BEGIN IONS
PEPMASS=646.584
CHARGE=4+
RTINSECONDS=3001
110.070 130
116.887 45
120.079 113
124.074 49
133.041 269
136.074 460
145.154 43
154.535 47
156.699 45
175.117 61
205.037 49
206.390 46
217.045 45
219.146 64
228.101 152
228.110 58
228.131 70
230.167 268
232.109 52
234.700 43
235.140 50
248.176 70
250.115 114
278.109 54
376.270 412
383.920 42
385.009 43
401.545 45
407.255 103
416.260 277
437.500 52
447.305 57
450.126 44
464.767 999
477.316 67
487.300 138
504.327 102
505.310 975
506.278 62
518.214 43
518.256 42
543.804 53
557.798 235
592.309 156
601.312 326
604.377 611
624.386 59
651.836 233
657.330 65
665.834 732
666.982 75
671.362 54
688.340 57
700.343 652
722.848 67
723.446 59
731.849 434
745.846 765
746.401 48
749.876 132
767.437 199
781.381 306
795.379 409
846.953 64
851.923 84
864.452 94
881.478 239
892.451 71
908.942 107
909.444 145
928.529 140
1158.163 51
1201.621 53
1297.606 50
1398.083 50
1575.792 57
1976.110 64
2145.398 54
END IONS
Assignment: K(tmt)LRGEDGESEC(cam)VINYVEK(tmt)
Match confidence: 60%
Next best: (tmt)-KLRGEDGESEC(cam)VINYVEK(tmt) [35%]
Same sequence; the site is what is uncertain.
Organism: Mus musculus
Marked peaks (best match): 376.270 (y(1)) | 505.310 (y(2)) | 604.377 (y(3)) | 767.437 (y(4)) | 881.478 (y(5)) | 407.255 (b(5)²⁺) | 928.529 (b(6)) | 464.767 (b(6)²⁺) | 557.798 (b(8)²⁺) | 1201.621 (b(9)) | 601.312 (b(9)²⁺) | 665.834 (b(10)²⁺) | 745.846 (b(11)²⁺) | 795.379 (b(12)²⁺) | 851.923 (b(13)²⁺) | 908.942 (b(14)²⁺) | 487.300 (y(2)-H2O) | 864.452 (y(5)-NH3) | 592.309 (b(9)-H2O²⁺) | 228.131 (internal IN) | 250.115 (internal NY-CO) | 278.109 (internal NY) | 133.041 (C(cam) immonium) | 136.074 (Y immonium) | 230.167 (tag ion) | 909.444 (b(14)²⁺ isotope)

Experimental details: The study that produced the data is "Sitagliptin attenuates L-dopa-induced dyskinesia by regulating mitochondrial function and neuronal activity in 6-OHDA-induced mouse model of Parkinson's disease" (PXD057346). Material from Mus musculus was analysed. The sample: run type: fraction series; material: striatum; mixed conditions: vehicle + L-dopa and sitagliptin + L-dopa; fraction: fraction 09. Peptides were produced with trypsin as the protease. Data were collected with HCD fragmentation on Orbitrap Exploris 240.